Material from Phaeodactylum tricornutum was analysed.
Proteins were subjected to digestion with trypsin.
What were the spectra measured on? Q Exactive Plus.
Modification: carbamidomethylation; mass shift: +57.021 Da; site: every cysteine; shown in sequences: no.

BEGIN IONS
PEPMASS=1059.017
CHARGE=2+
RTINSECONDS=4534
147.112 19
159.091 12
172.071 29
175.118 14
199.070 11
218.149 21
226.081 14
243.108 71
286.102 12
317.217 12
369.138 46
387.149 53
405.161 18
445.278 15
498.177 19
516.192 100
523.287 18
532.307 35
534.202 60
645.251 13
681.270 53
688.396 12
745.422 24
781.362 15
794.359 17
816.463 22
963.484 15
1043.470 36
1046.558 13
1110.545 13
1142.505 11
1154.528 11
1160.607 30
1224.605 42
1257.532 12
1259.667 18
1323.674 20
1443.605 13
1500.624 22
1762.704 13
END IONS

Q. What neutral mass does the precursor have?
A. Computed: 2116.019 Da. Method: (m/z − 1.00728) × 2.

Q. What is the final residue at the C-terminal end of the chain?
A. That is lysine (K).

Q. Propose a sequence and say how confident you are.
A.
1. [Acetyl]-SSSTEFLVNFM[Oxidation]AGGVSGAVAK (99%)

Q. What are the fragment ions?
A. {"147.112": "y1+", "218.149": "y2+", "317.217": "y3+", "445.278": "y5+", "532.307": "y6+", "688.396": "y8+", "745.422": "y9+", "816.463": "y10+", "963.484": "y11+", "1110.545": "y12+", "1224.605": "y13+", "1323.674": "y14+", "405.161": "b4+", "534.202": "b5+", "681.270": "b6+", "794.359": "b7+", "1154.528": "b10+", "1046.558": "y12-CH4SO+", "1160.607": "y13-CH4SO+", "1259.667": "y14-CH4SO+", "199.070": "b2-H2O+", "286.102": "b3-H2O+", "387.149": "b4-H2O+", "516.192": "b5-H2O+"}

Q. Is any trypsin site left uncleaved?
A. None present.

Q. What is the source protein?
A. ADP/ATP translocase (PTTT1_LOCUS19544, A0A8J9X2W8), residues 2 to 22.

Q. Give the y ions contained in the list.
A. y1, y2, y3, y5, y6, y8, y9, y10, y11, y12, y13 and y14.